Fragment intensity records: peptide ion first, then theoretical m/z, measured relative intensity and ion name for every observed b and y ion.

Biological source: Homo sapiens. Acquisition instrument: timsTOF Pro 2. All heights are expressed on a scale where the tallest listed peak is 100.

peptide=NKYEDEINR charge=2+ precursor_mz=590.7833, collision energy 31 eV
• 243.145[59%] b2
• 402.246[83%] y3
• 406.208[63%] b3
• 531.289[100%] y4
• 535.251[69%] b4
• 646.315[67%] y5
• 650.278[76%] b5
• 775.358[95%] y6
• 938.421[36%] y7

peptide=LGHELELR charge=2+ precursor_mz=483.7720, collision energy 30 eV
• 288.203[20%] y2
• 308.172[30%] b3
• 437.214[100%] b4
• 530.330[50%] y4
• 550.298[31%] b5
• 659.372[24%] y5
• 679.341[65%] b6

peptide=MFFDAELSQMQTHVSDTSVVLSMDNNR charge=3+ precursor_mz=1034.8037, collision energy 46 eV
• 279.116[37%] b2
• 403.205[38%] y3
• 425.198[61%] y7++
• 426.185[33%] b3
• 474.732[42%] y8++
• 518.232[28%] y4
• 541.212[48%] b4
• 649.272[64%] y5
• 736.304[100%] y6
• 741.291[26%] b6
• 837.399[56%] y15++
• 849.388[25%] y7
• 854.375[48%] b7
• 887.923[41%] y16++
• 941.407[26%] b8
• 948.457[26%] y8
• 951.952[46%] y17++
• 1017.473[28%] y18++
• 1028.443[56%] b18++
• 1047.525[8%] y9
• 1069.466[38%] b9
• 1077.977[27%] b19++
• 1125.018[37%] y20++
• 1127.511[28%] b20++
• 1134.557[24%] y10
• 1181.560[35%] y21++
• 1184.053[28%] b21++
• 1246.081[39%] y22++
• 1281.600[36%] y23++
• 1339.113[38%] y24++
• 1350.603[31%] b24++
• 1350.632[39%] y12
• 1412.647[32%] y25++
• 1429.613[25%] b12
• 1437.664[20%] y13
• 1536.732[11%] y14

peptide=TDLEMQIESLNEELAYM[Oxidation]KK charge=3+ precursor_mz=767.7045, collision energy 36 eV
• 217.082[44%] b2
• 275.208[39%] y2
• 459.209[48%] b4
• 585.307[33%] y4
• 590.249[34%] b5
• 656.344[17%] y5
• 671.340[32%] y11++
• 718.308[34%] b6
• 735.861[13%] y12++
• 769.428[34%] y6
• 792.403[28%] y13++
• 831.392[25%] b7
• 856.432[23%] y14++
• 898.470[33%] y7
• 921.952[48%] y15++
• 960.434[20%] b8
• 986.474[100%] y16++
• 1027.513[18%] y8
• 1043.016[43%] y17++
• 1141.556[27%] y9
• 1254.640[16%] y10
• 1274.593[29%] b11
• 1470.714[3%] y12

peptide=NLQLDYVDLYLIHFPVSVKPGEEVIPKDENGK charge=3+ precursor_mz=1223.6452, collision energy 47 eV
• 447.220[50%] y4
• 747.367[86%] b6
• 787.394[50%] y7
• 999.547[69%] y9
• 1065.567[75%] b18++
• 1160.121[9%] y21++
• 1216.663[100%] y22++
• 1237.610[23%] b10
• 1411.706[91%] y13

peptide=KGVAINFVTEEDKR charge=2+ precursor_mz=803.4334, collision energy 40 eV
• 418.241[54%] y3
• 583.356[53%] b6
• 676.326[67%] y5
• 730.425[100%] b7
• 829.493[72%] b8
• 876.442[71%] y7
• 1023.511[27%] y8
• 1137.553[38%] y9
• 1303.653[40%] b12

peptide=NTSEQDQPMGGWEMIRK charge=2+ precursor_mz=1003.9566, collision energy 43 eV
• 416.298[100%] y3
• 560.231[99%] b5
• 675.258[100%] b6
• 676.381[81%] y5
• 803.317[76%] b7
• 862.460[40%] y6
• 1031.410[48%] b9
• 1332.655[56%] y11